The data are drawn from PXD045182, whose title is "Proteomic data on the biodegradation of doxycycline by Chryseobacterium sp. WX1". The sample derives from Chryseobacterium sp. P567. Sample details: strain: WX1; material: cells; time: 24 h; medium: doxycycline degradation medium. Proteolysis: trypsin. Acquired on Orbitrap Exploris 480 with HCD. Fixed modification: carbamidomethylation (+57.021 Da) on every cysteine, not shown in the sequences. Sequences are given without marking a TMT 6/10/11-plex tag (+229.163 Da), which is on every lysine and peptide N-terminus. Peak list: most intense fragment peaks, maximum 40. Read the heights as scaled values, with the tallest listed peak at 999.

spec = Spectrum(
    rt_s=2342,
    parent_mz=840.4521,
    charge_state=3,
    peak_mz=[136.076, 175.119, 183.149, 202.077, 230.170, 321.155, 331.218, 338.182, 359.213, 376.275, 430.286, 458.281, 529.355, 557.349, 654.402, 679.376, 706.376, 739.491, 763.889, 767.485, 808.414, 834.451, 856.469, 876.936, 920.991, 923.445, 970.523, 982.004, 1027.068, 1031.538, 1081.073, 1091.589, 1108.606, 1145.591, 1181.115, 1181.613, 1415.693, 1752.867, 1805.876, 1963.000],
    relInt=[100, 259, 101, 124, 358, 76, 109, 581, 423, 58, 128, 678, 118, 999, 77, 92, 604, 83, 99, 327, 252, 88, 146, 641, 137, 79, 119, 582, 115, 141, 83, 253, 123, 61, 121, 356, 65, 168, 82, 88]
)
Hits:
- EVVPIPEDMKDEVLEYR - 99%
Modifications: only the fixed ones
Molecular formula: C107[13C]8H185N23[15N]2O35S
Precursor error: -2.0 ppm
Cleavages seen: 14 of 16
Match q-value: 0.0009
Specificity: one end was not made by the enzyme
Peak identities: y1 (175.119), y2 (338.182), y5 (679.376), y6 (808.414), y7 (923.445), y9 2+ (706.376), y10 2+ (763.889), y12 (1752.867), y12 2+ (876.936), y14 (1963.000), y14 2+ (982.004), y15 2+ (1031.538), y16 2+ (1081.073), b1 (359.213), b2 (458.281), b3 (557.349), b4 (654.402), b5 (767.485), b8 (1108.606), b11 2+ (856.469), b12 2+ (920.991), b13 2+ (970.523), b14 2+ (1027.068), b15 2+ (1091.589), y2-NH3 (321.155), a1 (331.218), a2 (430.286), a3 (529.355), a5 (739.491), prec-H2O 3+ (834.451), Y immonium (136.076), whole tag (230.170)